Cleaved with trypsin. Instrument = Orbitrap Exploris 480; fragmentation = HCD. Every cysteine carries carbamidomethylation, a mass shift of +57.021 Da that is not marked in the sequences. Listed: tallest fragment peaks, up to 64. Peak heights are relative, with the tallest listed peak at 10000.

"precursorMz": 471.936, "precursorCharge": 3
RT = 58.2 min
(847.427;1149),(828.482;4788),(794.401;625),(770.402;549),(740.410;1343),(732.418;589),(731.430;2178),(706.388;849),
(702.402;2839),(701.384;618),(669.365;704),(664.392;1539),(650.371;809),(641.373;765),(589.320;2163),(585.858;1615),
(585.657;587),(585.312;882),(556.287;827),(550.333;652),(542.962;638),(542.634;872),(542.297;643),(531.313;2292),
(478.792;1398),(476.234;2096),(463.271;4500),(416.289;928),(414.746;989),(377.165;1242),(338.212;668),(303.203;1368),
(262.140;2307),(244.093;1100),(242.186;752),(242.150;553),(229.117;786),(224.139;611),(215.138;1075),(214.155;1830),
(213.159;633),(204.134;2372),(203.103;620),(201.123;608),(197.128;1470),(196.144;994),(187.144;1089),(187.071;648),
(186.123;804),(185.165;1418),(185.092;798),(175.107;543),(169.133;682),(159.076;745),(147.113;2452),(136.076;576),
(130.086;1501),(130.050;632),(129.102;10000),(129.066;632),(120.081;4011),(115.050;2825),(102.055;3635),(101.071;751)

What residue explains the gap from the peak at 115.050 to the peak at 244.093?
With a residue mass of 129.043, glutamate (E) matches the gap of 129.043.

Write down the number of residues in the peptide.
Residue count: 14.

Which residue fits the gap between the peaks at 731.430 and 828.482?
Measured gap 97.052 versus residue mass 97.053: a match to proline (P).

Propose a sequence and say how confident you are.
GGETLKPSIDLVGK
Conf.: 0.99

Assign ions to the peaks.
147.113 y1, 204.134 y2, 303.203 y3, 416.289 y4, 531.313 y5, 731.430 y7, 828.482 y8, 414.746 y8²⁺, 478.792 y9²⁺, 585.858 y11²⁺, 115.050 b2, 244.093 b3, 770.402 b8, 129.102 y1-H2O, 130.086 y1-NH3, 186.123 y2-H2O, 641.373 y12-H2O²⁺, 102.055 Imm-E
Probably co-isolated: QILLVDDK [z=2] - 242.150 b2, 262.140 y2, 377.165 y3, 476.234 y4, 589.320 y5, 702.402 y6